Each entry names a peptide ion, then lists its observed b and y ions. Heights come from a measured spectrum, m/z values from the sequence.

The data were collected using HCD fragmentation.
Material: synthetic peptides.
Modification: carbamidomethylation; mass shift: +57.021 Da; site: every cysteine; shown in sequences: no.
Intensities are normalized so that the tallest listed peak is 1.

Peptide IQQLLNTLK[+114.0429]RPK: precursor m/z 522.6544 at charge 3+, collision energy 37
• m/z 147.1128 height 0.10 ann y_1
• m/z 242.1499 height 0.71 ann b_2
• m/z 244.1656 height 0.29 ann y_2
• m/z 321.7059 height 0.02 ann y_4²⁺
• m/z 370.2085 height 0.23 ann b_3
• m/z 378.2480 height 0.07 ann y_5²⁺
• m/z 400.2667 height 0.48 ann y_3
• m/z 428.7718 height 0.18 ann y_6²⁺
• m/z 483.2926 height 0.06 ann b_4
• m/z 485.7932 height 0.40 ann y_7²⁺
• m/z 542.3353 height 0.45 ann y_8²⁺
• m/z 598.8773 height 0.31 ann y_9²⁺
• m/z 642.4045 height 0.85 ann y_4
• m/z 661.8988 height 0.02 ann b_10²⁺
• m/z 662.9066 height 0.17 ann y_10²⁺
• m/z 710.4196 height 0.12 ann b_6
• m/z 726.9359 height 0.07 ann y_11²⁺
• m/z 755.4886 height 0.52 ann y_5
• m/z 856.5363 height 0.64 ann y_6
• m/z 970.5792 height 1.00 ann y_7
• m/z 1083.6633 height 0.65 ann y_8
• m/z 1196.7473 height 0.20 ann y_9

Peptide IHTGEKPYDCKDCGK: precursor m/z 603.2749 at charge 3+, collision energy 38
• m/z 147.1128 height 0.11 ann y_1
• m/z 204.1343 height 0.16 ann y_2
• m/z 251.1503 height 1.00 ann b_2
• m/z 352.1979 height 0.06 ann b_3
• m/z 364.1649 height 0.39 ann y_3
• m/z 479.1919 height 0.30 ann y_4
• m/z 523.2075 height 0.03 ann y_8²⁺
• m/z 571.7339 height 0.12 ann y_9²⁺
• m/z 607.2868 height 0.13 ann y_5
• m/z 635.7814 height 0.07 ann y_10²⁺
• m/z 728.8134 height 0.06 ann y_12²⁺
• m/z 767.3174 height 0.29 ann y_6
• m/z 847.8667 height 0.03 ann y_14²⁺
• m/z 882.3444 height 0.24 ann y_7
• m/z 1045.4077 height 0.16 ann y_8
• m/z 1142.4604 height 0.59 ann y_9

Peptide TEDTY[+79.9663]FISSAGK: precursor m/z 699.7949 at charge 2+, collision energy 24
• m/z 147.1128 height 0.05 ann y_1
• m/z 204.1343 height 0.11 ann y_2
• m/z 231.0975 height 0.65 ann b_2
• m/z 275.1714 height 0.09 ann y_3
• m/z 346.1245 height 0.23 ann b_3
• m/z 362.2034 height 0.13 ann y_4
• m/z 447.1722 height 0.12 ann b_4
• m/z 449.2354 height 0.36 ann y_5
• m/z 527.2363 height 0.05 ann y_9²⁺
• m/z 562.3195 height 0.12 ann y_6
• m/z 584.7498 height 0.38 ann y_10²⁺
• m/z 649.2711 height 0.08 ann y_11²⁺
• m/z 709.3879 height 0.27 ann y_7
• m/z 837.2703 height 0.09 ann b_6
• m/z 950.3543 height 0.07 ann b_7
• m/z 952.4176 height 0.28 ann y_8
• m/z 1037.3864 height 0.02 ann b_8
• m/z 1053.4652 height 0.28 ann y_9
• m/z 1168.4922 height 1.00 ann y_10

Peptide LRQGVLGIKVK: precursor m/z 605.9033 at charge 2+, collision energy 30
• m/z 147.1128 height 0.32 ann y_1
• m/z 246.1812 height 0.38 ann y_2
• m/z 270.1924 height 0.07 ann b_2
• m/z 374.2762 height 0.14 ann y_3
• m/z 483.3164 height 0.09 ann b_9²⁺
• m/z 532.8506 height 1.00 ann b_10²⁺
• m/z 544.3817 height 0.04 ann y_5
• m/z 554.3409 height 0.08 ann b_5
• m/z 657.4658 height 0.03 ann y_6
• m/z 667.4250 height 0.12 ann b_6
• m/z 724.4464 height 0.19 ann b_7
• m/z 837.5305 height 0.74 ann b_8
• m/z 941.6143 height 0.03 ann y_9
• m/z 965.6255 height 0.38 ann b_9
• m/z 1064.6938 height 0.07 ann b_10

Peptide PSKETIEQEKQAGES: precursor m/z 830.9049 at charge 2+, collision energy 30
• m/z 185.0921 height 0.26 ann b_2
• m/z 235.0925 height 0.07 ann y_2
• m/z 292.1139 height 0.06 ann y_3
• m/z 313.1870 height 0.62 ann b_3
• m/z 363.1510 height 0.11 ann y_4
• m/z 442.2296 height 0.80 ann b_4
• m/z 491.2096 height 0.23 ann y_5
• m/z 543.2773 height 0.38 ann b_5
• m/z 585.8037 height 0.09 ann b_10²⁺
• m/z 619.3046 height 0.50 ann y_6
• m/z 649.8329 height 0.33 ann b_11²⁺
• m/z 656.3614 height 0.56 ann b_6
• m/z 685.3515 height 0.55 ann b_12²⁺
• m/z 713.8622 height 0.32 ann b_13²⁺
• m/z 738.8625 height 0.42 ann y_13²⁺
• m/z 748.3472 height 0.40 ann y_7
• m/z 778.3835 height 1.00 ann b_14²⁺
• m/z 782.3785 height 0.34 ann y_14²⁺
• m/z 785.4039 height 0.44 ann b_7
• m/z 876.4058 height 0.28 ann y_8
• m/z 913.4625 height 0.25 ann b_8
• m/z 1005.4484 height 0.60 ann y_9
• m/z 1042.5051 height 0.28 ann b_9
• m/z 1118.5323 height 0.20 ann y_10
• m/z 1170.6001 height 0.16 ann b_10
• m/z 1219.5801 height 0.31 ann y_11
• m/z 1348.6227 height 0.20 ann y_12